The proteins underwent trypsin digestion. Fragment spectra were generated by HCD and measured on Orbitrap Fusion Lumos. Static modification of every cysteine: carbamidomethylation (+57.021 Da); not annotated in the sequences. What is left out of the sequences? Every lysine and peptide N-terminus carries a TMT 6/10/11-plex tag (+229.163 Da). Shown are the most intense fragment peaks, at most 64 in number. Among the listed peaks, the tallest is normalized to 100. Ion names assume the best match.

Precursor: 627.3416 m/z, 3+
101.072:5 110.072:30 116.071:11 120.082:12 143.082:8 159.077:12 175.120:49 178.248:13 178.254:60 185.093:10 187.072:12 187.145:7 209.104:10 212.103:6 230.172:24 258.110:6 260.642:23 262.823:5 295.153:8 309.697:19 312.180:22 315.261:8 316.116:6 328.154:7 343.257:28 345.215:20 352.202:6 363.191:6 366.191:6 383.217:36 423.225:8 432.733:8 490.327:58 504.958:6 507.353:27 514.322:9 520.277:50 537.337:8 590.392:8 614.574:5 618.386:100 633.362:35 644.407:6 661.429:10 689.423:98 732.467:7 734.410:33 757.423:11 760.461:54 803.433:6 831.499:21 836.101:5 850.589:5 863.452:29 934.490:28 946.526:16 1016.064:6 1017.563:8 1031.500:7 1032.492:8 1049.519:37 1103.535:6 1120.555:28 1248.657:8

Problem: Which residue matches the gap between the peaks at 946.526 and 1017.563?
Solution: The observed gap, 71.037, agrees with the residue mass of alanine (A), 71.037.

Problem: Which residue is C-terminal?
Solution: That is arginine (R).

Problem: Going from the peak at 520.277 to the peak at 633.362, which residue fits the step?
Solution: The observed gap, 113.085, agrees with the residue mass of leucine or isoleucine (L/I), 113.084.

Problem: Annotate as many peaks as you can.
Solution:
175.120	y1 +R
312.180	y2 +H
383.217	y3 +A
520.277	y4 +H
260.642	y4 2+
633.362	y5 +L
734.410	y6 +T
863.452	y7 +E
934.490	y8 +A
1049.519	y9 +D
1120.555	y10 +A
343.257	b1 +L
490.327	b2 +F
618.386	b3 +Q
689.423	b4 +A
760.461	b5 +A
831.499	b6 +A
946.526	b7 +D
1017.563	b8 +A
295.153	y2-NH3
366.191	y3-NH3
423.225	y7-H2O 2+
1031.500	y9-H2O
1032.492	y9-NH3
1103.535	y10-NH3
315.261	a1
590.392	a3
661.429	a4
732.467	a5
143.082	AA internal
159.077	AD-CO internal
187.072	AD internal
209.104	HA internal
258.110	AAD internal
316.116	DAE internal
352.202	TLH internal
101.072	immonium Q
110.072	immonium H
120.082	immonium F
230.172	whole tag

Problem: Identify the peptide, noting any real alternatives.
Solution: LFQAAADAETLHAHR
Est. probability: 0.99

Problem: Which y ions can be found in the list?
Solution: y1, y2, y3, y4, y5, y6, y7, y8, y9 and y10.